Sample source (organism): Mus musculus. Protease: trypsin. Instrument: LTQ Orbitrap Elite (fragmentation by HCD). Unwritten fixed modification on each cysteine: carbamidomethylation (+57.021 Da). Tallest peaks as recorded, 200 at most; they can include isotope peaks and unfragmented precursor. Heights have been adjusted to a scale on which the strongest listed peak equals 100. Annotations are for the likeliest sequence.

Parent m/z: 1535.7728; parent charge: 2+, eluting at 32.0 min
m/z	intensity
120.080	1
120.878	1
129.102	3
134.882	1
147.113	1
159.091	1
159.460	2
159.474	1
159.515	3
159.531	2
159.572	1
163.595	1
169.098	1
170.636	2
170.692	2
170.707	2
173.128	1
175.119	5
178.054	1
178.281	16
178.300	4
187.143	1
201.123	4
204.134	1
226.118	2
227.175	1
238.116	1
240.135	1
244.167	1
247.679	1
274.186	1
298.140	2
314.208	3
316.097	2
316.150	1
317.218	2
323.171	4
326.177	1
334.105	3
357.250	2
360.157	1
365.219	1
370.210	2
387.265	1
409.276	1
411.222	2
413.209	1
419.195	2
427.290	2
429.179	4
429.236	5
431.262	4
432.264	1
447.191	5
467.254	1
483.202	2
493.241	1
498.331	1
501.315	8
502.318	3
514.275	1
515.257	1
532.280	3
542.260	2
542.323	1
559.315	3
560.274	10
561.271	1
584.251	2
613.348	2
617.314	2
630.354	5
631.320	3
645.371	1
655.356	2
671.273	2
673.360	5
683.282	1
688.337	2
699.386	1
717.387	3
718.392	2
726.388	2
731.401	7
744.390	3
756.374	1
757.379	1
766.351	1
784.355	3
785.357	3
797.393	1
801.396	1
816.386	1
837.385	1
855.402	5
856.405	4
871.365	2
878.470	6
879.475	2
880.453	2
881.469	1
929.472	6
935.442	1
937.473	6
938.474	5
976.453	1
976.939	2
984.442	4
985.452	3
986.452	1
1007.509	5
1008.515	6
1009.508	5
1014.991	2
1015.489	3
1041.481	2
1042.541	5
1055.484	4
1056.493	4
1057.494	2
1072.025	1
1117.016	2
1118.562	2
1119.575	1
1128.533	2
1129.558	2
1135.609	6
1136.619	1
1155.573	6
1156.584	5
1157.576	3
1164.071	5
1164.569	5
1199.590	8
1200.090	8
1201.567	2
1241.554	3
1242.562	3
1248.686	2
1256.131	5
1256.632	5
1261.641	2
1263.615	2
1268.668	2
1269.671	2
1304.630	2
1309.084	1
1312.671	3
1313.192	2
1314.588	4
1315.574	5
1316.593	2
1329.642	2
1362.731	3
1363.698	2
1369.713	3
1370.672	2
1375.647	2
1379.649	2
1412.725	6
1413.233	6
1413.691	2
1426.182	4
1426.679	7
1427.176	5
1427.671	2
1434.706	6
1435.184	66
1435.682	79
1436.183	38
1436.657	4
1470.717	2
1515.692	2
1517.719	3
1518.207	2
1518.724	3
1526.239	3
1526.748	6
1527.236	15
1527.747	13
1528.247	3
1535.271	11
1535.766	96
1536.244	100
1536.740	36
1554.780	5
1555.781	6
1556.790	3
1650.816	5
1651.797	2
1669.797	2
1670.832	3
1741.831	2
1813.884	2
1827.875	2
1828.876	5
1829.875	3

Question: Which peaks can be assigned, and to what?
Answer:
147.113  y_1+ +K
204.134  y_2+ +G
317.218  y_3+ +L
431.262  y_4+ +N
559.315  y_5+ +Q
630.354  y_6+ +A
731.401  y_7+ +T
878.470  y_8+ +F
1007.509  y_9+ +E
1135.609  y_10+ +K
1248.686  y_11+ +I
1362.731  y_12+ +N
1650.816  y_14+ +CQ
1813.884  y_15+ +Y
1014.991  y_17++ +NT
1164.071  y_20++ +GQI
1199.590  y_21++ +A
1256.131  y_22++ +I
1312.671  y_23++ +L
1412.725  y_25++ +SL
334.105  b_3+ +MDS
447.191  b_4+ +L
560.274  b_5+ +L
673.360  b_6+ +I
744.390  b_7+ +A
929.472  b_9+ +GQ
129.102  y_1-H2O+
316.097  b_3-H2O+
429.179  b_4-H2O+
542.260  b_5-H2O+
726.388  b_7-H2O+
419.195  a_4+
532.280  a_5+
1526.748  precursor-H2O++
1527.236  precursor-NH3++
1535.766  precursor++
298.140  internal-DSL-H2O
314.208  internal-SLL
316.150  internal-DSL
370.210  internal-IAGQ
427.290  internal-SLLI
120.080  Imm-F
432.264  y_4+ M+1
879.475  y_8+ M+1
1008.515  y_9+ M+1
1015.489  y_17++ M+1
1136.619  y_10+ M+1
1164.569  y_20++ M+1
1200.090  y_21++ M+1
1256.632  y_22++ M+1
1413.233  y_25++ M+1
1527.747  precursor-NH3++ M+1
1528.247  precursor-NH3++ M+2

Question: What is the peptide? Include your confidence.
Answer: MDSLLIAGQINTYCQNIKEFTAQNLGK
Estimated confidence: very high

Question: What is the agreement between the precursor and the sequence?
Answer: Theoretical m/z 1535.7704; mass error +1.5 ppm.

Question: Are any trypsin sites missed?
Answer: Missed sites: 1, after K18.

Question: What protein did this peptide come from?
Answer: Eukaryotic translation initiation factor 3 subunit H (Eif3h, Q91WK2), residues 314 to 340.

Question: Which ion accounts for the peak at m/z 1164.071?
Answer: The identity of the m/z 1164.071 peak is y_20++: the last 20 residues (GQINTYCQNIKEFTAQNLGK), charge 2+.